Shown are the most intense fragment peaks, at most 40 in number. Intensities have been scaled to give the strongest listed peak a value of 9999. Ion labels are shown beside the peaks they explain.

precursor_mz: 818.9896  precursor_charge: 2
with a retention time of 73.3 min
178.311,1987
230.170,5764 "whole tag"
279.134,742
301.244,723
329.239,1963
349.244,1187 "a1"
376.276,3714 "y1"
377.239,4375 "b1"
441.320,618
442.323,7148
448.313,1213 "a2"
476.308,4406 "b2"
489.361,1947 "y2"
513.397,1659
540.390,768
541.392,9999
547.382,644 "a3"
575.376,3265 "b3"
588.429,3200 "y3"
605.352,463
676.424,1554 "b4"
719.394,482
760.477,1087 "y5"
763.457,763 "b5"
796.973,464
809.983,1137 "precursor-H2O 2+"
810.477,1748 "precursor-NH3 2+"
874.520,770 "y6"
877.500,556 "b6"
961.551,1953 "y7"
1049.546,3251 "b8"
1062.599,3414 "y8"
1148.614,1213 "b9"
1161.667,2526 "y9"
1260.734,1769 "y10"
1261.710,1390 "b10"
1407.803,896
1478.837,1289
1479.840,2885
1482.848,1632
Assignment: [TMT6plex]-FVVTSNGDVLK[TMT6plex]
How sure: confident
PTMs: a TMT 6/10/11-plex tag on the N-terminus and a TMT 6/10/11-plex tag on K11
Monoisotopic mass: 1635.9602 Da
Explained intensity: 61%

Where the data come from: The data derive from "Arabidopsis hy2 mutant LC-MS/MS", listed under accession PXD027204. Organism(s): Arabidopsis thaliana. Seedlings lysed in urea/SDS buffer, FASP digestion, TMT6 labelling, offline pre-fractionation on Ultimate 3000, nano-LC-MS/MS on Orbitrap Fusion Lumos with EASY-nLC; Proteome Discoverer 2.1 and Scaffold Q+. Sample conditions: strain: Col-4; material: seedlings; genotype: wild type; medium: half-strength Murashige and Skoog, 1% sucrose, agar; fraction: 5. Cleaved with trypsin. Instrument used: Orbitrap Fusion Lumos. Fragmentation used: HCD.